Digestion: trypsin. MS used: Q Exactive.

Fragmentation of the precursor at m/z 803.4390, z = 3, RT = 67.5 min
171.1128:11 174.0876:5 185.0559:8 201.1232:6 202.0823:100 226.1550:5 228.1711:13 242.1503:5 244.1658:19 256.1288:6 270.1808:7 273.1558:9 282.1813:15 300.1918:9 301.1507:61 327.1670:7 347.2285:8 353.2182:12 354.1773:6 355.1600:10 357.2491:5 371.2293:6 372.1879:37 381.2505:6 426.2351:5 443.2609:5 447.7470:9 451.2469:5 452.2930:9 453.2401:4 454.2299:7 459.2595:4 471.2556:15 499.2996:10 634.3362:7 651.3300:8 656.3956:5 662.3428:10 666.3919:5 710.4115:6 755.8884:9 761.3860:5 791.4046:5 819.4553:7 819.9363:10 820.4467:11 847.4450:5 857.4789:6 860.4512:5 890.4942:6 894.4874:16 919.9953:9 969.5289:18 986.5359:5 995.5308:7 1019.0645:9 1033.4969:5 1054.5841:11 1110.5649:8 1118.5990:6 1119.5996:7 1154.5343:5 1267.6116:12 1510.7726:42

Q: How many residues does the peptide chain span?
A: 23 amino acid residues.

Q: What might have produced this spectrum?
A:
#1 SNVAVVTVKPGFVDTPMTAHLPK [0.99]

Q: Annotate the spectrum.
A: 244.1658 (y2), 357.2491 (y3), 666.3919 (y6), 894.4874 (y8), 447.7470 (y8++), 995.5308 (y9), 1110.5649 (y10), 1510.7726 (y14), 755.8884 (y14++), 819.9363 (y15++), 919.9953 (y17++), 969.5289 (y18++), 1019.0645 (y19++), 1054.5841 (y20++), 202.0823 (b2), 301.1507 (b3), 372.1879 (b4), 471.2556 (b5), 226.1550 (y2-H2O), 185.0559 (b2-NH3), 354.1773 (b4-H2O), 355.1600 (b4-NH3), 454.2299 (b5-NH3), 174.0876 (a2), 273.1558 (a3), 443.2609 (a5), 171.1128 (int VA), 201.1232 (int VT), 228.1711 (int VK), 270.1808 (int VAV), 282.1813 (int VVT-H2O), 300.1918 (int VVT), 371.2293 (int AVVT), 651.3300 (int PMTAHL)
Likely also present: FFRPNPTGDGTTEQFYTVSIK (3+, m/z 802.40): 347.2285 (y3), 451.2469 (b3), 662.3428 (b5), 710.4115 (y6), 857.4789 (y7)